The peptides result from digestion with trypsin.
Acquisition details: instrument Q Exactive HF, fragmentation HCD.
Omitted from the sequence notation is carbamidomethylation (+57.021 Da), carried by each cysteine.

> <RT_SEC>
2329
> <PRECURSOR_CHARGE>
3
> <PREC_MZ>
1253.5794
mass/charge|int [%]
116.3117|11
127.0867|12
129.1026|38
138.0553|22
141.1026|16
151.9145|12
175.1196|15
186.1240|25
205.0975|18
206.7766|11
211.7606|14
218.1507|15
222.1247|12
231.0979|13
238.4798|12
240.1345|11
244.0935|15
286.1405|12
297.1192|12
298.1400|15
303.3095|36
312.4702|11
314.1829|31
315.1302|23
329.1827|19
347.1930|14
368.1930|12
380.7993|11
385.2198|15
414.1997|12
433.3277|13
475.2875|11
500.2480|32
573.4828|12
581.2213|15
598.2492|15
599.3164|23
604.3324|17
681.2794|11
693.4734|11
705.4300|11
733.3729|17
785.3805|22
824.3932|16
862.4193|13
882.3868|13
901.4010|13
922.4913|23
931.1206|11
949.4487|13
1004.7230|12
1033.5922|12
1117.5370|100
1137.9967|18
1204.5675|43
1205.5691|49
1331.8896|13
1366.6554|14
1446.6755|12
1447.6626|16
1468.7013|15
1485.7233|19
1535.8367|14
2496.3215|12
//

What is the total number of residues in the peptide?
35 residues long.

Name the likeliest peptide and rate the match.
* GKQADVADQQTTELPAENGETENQSPASEEEKEAK	99%

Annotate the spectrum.
| m/z | ion |
|---|---|
| 129.1026 | y1-H2O |
| 186.1240 | b2 |
| 218.1507 | y2 |
| 231.0979 | int. TE |
| 244.0935 | int. DQ |
| 286.1405 | int. ADV |
| 298.1400 | int. PAE |
| 314.1829 | b3 |
| 315.1302 | int. QAD |
| 329.1827 | y3-H2O |
| 347.1930 | y3 |
| 368.1930 | b4-NH3 |
| 385.2198 | b4 |
| 414.1997 | int. QADV |
| 475.2875 | y4 |
| 500.2480 | b5 |
| 598.2492 | int. PAENGE |
| 599.3164 | b6 |
| 604.3324 | y5 |
| 733.3729 | y6 |
| 785.3805 | b8 |
| 862.4193 | y7 |
| 949.4487 | y8 |
| 1117.5370 | y10 |
| 1204.5675 | y11 |
| 1205.5691 | y11 13C |
| 1446.6755 | y13 |
| 1468.7013 | b14-NH3 |
| 1485.7233 | b14 |

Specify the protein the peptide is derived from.
Non-histone chromosomal protein HMG-14 (Hmgn1, P18608), residues 60 to 94.

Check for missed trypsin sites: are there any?
The enzyme failed to cut after K2 and K32, giving a count of 2.

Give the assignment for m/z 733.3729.
The peak at m/z 733.3729 is the ion y6, which here means the last 6 residues (EEKEAK), charge 1+.

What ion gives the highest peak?
That peak, m/z 1117.5370, is y10: the last 10 residues (PASEEEKEAK), charge 1+.